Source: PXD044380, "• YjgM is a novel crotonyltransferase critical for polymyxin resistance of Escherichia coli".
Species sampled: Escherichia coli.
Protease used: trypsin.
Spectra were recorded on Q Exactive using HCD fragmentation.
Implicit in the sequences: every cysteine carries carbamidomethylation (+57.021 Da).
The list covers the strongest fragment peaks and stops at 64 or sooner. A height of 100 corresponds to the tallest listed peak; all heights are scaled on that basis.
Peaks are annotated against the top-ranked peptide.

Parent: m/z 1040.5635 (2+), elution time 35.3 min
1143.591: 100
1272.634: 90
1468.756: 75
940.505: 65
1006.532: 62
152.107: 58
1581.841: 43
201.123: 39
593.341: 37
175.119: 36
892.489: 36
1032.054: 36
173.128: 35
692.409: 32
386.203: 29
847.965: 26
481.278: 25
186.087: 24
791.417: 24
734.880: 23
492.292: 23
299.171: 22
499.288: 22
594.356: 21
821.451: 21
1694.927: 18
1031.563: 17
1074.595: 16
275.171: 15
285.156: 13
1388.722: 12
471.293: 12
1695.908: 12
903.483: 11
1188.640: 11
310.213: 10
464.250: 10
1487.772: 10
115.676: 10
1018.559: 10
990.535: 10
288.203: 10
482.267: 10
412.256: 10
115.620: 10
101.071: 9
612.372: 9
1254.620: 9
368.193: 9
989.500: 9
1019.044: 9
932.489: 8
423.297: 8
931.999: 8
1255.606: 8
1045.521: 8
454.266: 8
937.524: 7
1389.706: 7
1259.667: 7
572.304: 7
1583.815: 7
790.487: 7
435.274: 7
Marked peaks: 175.119: y1; 288.203: y2; 435.274: y3; 492.292: y4; 593.341: y5; 692.409: y6; 821.451: y7; 892.489: y8; 1006.532: y9; 1143.591: y10; 572.304: y10++; 1272.634: y11; 1468.756: y12; 734.880: y12++; 1581.841: y13; 791.417: y13++; 1694.927: y14; 847.965: y14++; 940.505: y16++; 201.123: b2; 386.203: b4; 499.288: b5; 612.372: b6; 1074.595: b9; 1188.640: b10; 1259.667: b11; 1388.722: b12; 989.500: y9-NH3; 1254.620: y11-H2O; 1255.606: y11-NH3; 903.483: y15-NH3++; 931.999: y16-NH3++; 368.193: b4-H2O; 481.278: b5-H2O; 594.356: b6-H2O; 790.487: b7-H2O; 173.128: a2; 471.293: a5; 1031.563: precursor-H2O++; 1032.054: precursor-NH3++; 186.087: internal-GQ; 285.156: internal-VGQ; 299.171: internal-GQL; 310.213: internal-LK[Crotonyl]; 412.256: internal-GQLL; 423.297: internal-LLK[Crotonyl]; 101.071: immonium Q
Best hit: TVGQLLK[Crotonyl]EHNAEVTGFIR - firm
Calculated mass: 2079.1113 Da | Intensity explained: 85% | From protein: Elongation factor Ts (tsf, P0A6P3) | Position in protein: 241-258 | Organism: Escherichia coli | Measured neutral mass: 2079.112 Da | Order not fixed by the main ion series: T1-V2, G3-Q4